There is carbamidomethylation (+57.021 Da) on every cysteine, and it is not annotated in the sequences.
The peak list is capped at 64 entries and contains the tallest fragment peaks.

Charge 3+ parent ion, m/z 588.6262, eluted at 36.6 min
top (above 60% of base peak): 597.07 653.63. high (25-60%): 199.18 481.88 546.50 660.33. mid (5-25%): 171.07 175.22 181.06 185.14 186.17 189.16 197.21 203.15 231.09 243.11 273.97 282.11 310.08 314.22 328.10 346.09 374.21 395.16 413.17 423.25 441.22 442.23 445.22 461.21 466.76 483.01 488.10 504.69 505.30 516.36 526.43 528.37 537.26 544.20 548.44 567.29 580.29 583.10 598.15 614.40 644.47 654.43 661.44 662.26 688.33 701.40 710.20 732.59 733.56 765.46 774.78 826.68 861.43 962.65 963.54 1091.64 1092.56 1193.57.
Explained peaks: 175.22 [y1] | 189.16 [a2] | 199.18 [b2-H2O] | 273.97 [y5(2+)] | 346.09 [b3] | 374.21 [y3] | 441.22 [b4-H2O] | 481.88 [y9(2+)] | 528.37 [y5-H2O] | 546.50 [y5] | 583.10 [parent-H2O(3+)] | 597.07 [y11(2+)] | 644.47 [y6-NH3 or y12-H2O(2+)] | 653.63 [y12(2+)] | 660.33 [b12(2+)] | 710.20 [y13(2+)] | 732.59 [y7] | 774.78 [y14(2+)] | 861.43 [y8] | 962.65 [y9] | 1091.64 [y10] | 1092.56 [y10 isotope]
Sequence: ESEIITETEADTAAKR (99%)
Modified residues: none
Molecular formula: C72H122N20O31
Precursor error: -1.0 ppm
Matched intensity: 56%
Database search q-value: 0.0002
Precursor neutral mass: 1762.857 Da
Order taken from the database: E1-S2, A10-D11, A14-K15

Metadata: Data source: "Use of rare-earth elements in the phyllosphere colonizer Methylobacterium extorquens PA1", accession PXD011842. Sample species: Methylorubrum extorquens PA1. Sample conditions: strain: PA1; material: bacterial cells. The digesting enzyme was trypsin. MS/MS on Orbitrap Fusion, fragmentation by HCD. MS2 resolution: low (0.5 m/z tolerance).